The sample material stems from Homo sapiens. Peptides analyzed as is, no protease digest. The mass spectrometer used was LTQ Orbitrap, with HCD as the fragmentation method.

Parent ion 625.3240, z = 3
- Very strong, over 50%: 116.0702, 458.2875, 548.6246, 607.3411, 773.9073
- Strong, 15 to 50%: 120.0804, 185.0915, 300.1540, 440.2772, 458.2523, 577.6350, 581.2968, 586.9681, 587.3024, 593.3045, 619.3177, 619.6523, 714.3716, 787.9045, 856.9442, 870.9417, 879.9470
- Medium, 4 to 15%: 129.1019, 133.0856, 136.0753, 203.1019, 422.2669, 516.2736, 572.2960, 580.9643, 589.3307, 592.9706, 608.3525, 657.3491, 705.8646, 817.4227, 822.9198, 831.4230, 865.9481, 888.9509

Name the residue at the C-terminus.
Proline, P.

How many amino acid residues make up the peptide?
15 residues long.

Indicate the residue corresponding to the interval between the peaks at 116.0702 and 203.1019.
Gap: 87.0317 | Match: serine (S) | Residue mass: 87.0320

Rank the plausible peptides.
DRELISERWKNFPSP (99%)

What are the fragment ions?
116.0702 [y1] | 120.0804 [imm. F] | 185.0915 [y2-H2O] | 203.1019 [y2] | 300.1540 [y3] | 516.2736 [y8 2+] | 593.3045 [b9 2+] | 619.3177 [p-H2O 3+] | 619.6523 [p-H2O 3+ isotope] | 657.3491 [b10 2+] | 714.3716 [b6] | 787.9045 [b12 2+] | 870.9417 [b14-H2O 2+] | 879.9470 [b14 2+]

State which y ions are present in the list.
y1, y2, y3 and y8.